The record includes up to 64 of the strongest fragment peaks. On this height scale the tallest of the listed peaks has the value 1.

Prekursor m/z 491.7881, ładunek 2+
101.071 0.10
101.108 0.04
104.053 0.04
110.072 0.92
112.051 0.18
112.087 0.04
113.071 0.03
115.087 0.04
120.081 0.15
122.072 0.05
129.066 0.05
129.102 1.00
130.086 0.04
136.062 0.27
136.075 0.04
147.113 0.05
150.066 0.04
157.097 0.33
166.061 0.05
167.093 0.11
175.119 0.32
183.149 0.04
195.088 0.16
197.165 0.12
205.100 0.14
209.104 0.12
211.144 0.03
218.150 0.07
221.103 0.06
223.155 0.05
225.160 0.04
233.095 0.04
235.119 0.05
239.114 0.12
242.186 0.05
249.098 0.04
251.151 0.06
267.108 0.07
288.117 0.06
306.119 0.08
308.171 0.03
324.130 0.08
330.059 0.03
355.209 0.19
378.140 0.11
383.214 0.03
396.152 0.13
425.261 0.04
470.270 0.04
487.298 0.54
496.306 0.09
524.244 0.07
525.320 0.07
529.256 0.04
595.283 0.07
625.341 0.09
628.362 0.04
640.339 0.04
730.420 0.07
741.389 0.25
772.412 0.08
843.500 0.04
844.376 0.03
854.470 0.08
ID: KITDAVHAK (almost certain)
Mods: none | Chemical formula: C43H75N13O13 | Calculated mass: 981.5607 Da | Mass error: +0.9 ppm | Backbone bonds with an ion: 7 of 8 | Organism: Neurospora crassa
What each peak is:
101.108: a1
110.072: imm(H)
129.102: y1-H2O
130.086: y1-NH3
147.113: y1
218.150: y2
225.160: b2-NH3
242.186: b2
288.117: TDA internal
308.171: AVH internal
355.209: y3
383.214: b7²⁺
525.320: y5
628.362: b6
640.339: y6
741.389: y7
854.470: y8

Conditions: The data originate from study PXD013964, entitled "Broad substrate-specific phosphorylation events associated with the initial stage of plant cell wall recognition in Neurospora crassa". Species: Neurospora crassa. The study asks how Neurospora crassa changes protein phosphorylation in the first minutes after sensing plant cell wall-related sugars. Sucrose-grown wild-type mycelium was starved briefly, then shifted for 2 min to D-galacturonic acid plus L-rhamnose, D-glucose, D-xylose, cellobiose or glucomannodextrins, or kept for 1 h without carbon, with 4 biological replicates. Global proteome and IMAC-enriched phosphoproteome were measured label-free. The sample: strain: FGSC 2489; genotype: wild type; medium: Vogel's salts, pre-grown on 2% sucrose; treatment: glucomannodextrins; dose: 2 mM; time: 2 minute. Proteolysis was carried out with trypsin. The experiment used Q Exactive as its mass spectrometer.